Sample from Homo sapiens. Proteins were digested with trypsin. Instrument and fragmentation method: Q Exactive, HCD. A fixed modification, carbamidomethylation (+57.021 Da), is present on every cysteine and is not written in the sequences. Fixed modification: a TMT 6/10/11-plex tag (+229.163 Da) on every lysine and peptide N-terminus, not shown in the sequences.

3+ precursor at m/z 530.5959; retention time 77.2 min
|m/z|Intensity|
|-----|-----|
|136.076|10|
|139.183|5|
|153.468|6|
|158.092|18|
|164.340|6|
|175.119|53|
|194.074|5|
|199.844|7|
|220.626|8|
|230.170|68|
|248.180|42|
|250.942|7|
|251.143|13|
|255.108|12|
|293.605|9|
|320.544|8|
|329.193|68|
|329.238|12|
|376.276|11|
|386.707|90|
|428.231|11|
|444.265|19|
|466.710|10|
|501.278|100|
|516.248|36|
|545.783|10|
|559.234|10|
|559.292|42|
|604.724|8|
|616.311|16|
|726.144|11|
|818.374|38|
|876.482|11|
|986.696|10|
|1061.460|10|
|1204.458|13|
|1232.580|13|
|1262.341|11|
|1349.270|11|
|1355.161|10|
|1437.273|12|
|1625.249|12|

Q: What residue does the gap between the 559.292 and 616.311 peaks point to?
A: The spacing of 57.019 matches glycine (G), whose residue mass is 57.021.

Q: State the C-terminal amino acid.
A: R, arginine.

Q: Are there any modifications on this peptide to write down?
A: No reportable modification.

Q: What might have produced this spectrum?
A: VDDGSDDRPAGTR
Certainty: 99%

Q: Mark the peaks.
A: y1-NH3 (158.092) | y1 (175.119) | tag ion (230.170) | y5++ (251.143) | y6++ (329.193) | b1 (329.238) | y7++ (386.707) | b2 (444.265) | y5 (501.278) | y10++ (516.248) | b3 (559.292) | b4 (616.311) | b6 (818.374)

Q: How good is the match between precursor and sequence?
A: The deviation from the calculated m/z of 530.5954 is +0.9 ppm.

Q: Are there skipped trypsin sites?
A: None present.

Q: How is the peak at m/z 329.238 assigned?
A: m/z 329.238 is assigned as b1, that is, the first residue (V), charge 1+.